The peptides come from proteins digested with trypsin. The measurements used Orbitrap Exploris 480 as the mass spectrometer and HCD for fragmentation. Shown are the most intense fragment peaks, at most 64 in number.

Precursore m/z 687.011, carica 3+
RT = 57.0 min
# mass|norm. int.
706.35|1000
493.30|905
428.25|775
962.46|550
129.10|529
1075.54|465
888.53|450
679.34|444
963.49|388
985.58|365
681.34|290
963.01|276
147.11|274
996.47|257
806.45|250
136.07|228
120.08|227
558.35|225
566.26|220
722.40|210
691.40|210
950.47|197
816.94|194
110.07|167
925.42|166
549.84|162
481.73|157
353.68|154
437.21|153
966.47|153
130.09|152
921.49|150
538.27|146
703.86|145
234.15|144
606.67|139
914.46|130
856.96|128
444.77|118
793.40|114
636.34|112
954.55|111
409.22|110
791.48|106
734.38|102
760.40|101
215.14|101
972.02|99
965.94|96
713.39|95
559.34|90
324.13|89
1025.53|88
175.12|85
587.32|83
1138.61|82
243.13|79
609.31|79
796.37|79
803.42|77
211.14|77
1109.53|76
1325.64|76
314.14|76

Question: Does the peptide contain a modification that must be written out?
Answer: None.

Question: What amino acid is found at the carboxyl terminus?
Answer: K, that is, lysine.

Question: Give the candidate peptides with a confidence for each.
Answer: KCLELFSELAEDKENYK
How sure: near certain
Also possible: none

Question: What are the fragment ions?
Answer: 129.10 is y1-H2O, 681.34 is p-NH3+++, 147.11 is y1, 996.47 is y8, 136.07 is imm(Y), 120.08 is imm(F), 950.47 is b8, 925.42 is y7, 130.09 is y1-NH3, 914.46 is y15++, 793.40 is y13++, 734.38 is b6, 965.94 is y16++, 587.32 is b5, 796.37 is y6, 803.42 is b7-H2O, 1109.53 is y9, 1325.64 is y11

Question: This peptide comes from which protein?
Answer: Heat shock protein HSP 90-beta (Hsp90ab1, P11499), residues 411 to 427.